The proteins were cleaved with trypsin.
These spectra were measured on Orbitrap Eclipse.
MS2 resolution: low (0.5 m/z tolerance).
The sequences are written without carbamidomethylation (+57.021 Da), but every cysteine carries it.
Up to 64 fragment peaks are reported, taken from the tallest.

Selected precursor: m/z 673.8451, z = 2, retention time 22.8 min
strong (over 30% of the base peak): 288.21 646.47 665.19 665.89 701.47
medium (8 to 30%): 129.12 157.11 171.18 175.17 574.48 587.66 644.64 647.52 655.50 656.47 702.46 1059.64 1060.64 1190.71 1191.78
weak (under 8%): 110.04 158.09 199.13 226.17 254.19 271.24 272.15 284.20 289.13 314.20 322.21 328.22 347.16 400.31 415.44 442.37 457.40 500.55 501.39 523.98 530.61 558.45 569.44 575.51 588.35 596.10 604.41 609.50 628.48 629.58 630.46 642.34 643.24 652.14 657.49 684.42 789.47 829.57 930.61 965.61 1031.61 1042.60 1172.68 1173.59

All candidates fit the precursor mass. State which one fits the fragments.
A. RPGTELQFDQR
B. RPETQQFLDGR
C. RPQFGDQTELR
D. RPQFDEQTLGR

C. The b and y ions that match come to 7 for A, 8 for B, 14 for C and 11 for D.

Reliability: high, 99%
Matched peaks: 665.19 [p-H2O++], 288.21 [y2+], 701.47 [b6+], 646.47 [y5+], 1059.64 [b9+], 175.17 [y1+], 1060.64 [b9+ isotope], 1190.71 [y10+], 702.46 [b6+ isotope], 129.12 [a1+], 647.52 [y5+ isotope], 1191.78 [y10+ isotope], 157.11 [y1-H2O+], 254.19 [b2+], 1031.61 [a9+], 1042.60 [b9-NH3+], 271.24 [y2-NH3+], 558.45 [a5+], 965.61 [y8+], 930.61 [b8+], 684.42 [b6-NH3+], 628.48 [y5-H2O+], 829.57 [b7+], 400.31 [y3-NH3+], 569.44 [b5-NH3+]